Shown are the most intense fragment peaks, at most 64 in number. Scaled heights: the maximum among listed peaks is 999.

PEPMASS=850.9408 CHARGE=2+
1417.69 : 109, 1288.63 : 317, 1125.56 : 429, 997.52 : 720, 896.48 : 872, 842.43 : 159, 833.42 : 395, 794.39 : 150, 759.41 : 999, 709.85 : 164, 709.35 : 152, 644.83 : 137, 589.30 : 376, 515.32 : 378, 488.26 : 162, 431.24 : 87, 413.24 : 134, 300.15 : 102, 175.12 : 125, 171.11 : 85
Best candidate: IGIEYQTHGLTGANAR - 0.99
Mods: none | Formula: C73H117N23O24 | Mass error: +1.7 ppm | Matched intensity: 87% | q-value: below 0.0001 | Protein match: Peptidase, M24 family (BruAb1_1520, Q57BY6) | Organism: Brucella abortus | Order not shown by the fragments: G9-L10, A13-A15
Annotated peaks:
b2 171.11
y1 175.12
internal GIE 300.15
b4 413.24
y4 431.24
y5 488.26
y6 589.30
y12(2+) 644.83
y13(2+) 709.35
y13(2+) isotope 709.85
y8 759.41
y15(2+) 794.39
prec-17(2+) 842.43
y9 896.48
y10 997.52
y11 1125.56
y12 1288.63
y13 1417.69

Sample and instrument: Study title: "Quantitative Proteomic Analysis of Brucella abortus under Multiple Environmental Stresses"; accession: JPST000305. The sample material stems from Brucella abortus. Sample conditions: strain: 104-M; material: cells. Digest: trypsin. MS instrument: Q Exactive.